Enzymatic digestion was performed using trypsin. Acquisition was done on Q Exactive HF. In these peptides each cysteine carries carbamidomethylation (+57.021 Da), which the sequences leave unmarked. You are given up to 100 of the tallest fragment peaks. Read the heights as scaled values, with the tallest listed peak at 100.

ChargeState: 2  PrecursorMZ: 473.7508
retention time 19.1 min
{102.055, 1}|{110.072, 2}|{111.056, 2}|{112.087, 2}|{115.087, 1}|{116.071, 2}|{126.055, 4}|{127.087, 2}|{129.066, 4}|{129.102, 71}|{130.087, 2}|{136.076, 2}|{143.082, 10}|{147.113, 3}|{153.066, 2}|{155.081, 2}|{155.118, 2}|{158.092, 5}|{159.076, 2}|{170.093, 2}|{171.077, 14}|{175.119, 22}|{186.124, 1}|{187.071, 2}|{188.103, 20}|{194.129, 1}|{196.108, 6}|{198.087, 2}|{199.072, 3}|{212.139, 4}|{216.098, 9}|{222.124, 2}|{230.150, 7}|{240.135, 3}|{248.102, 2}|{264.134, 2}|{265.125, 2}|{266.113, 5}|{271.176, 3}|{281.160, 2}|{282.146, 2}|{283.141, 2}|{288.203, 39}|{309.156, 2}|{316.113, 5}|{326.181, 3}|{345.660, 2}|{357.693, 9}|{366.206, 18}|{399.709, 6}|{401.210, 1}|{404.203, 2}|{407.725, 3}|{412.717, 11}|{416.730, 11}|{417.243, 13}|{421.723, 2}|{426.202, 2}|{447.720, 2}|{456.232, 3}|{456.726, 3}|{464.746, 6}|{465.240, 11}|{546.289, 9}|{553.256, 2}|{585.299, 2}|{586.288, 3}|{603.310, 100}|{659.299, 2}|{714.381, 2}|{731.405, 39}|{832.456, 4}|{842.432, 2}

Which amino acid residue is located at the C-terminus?
The residue is arginine (R).

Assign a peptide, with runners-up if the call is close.
1. NTKGEEIR | secure

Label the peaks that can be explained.
175.12: y1, 288.20: y2, 417.24: y3, 546.29: y4, 603.31: y5, 731.41: y6, 366.21: y6^2, 832.46: y7, 416.73: y7^2, 216.10: b2, 401.21: b4, 659.30: b6, 158.09: y1-NH3, 271.18: y2-NH3, 585.30: y5-H2O, 586.29: y5-NH3, 714.38: y6-NH3, 357.69: y6-NH3^2, 407.73: y7-H2O^2, 198.09: b2-H2O, 199.07: b2-NH3, 326.18: b3-H2O, 188.10: a2, 464.75: p-H2O^2, 465.24: p-NH3^2, 159.08: int GE-CO, 186.12: int KG, 187.07: int GE, 212.14: int TK-H2O, 230.15: int TK, 316.11: int GEE, 102.06: E immonium, 112.09: R-NH3 immonium

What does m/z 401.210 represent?
m/z 401.210, ion b4, the first 4 residues (NTKG), charge 1+.

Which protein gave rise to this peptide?
L-2-hydroxyglutarate dehydrogenase, mitochondrial (L2HGDH, Q9H9P8), residues 244 to 251.

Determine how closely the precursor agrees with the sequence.
Computed m/z 473.7513, giving -1.0 ppm error.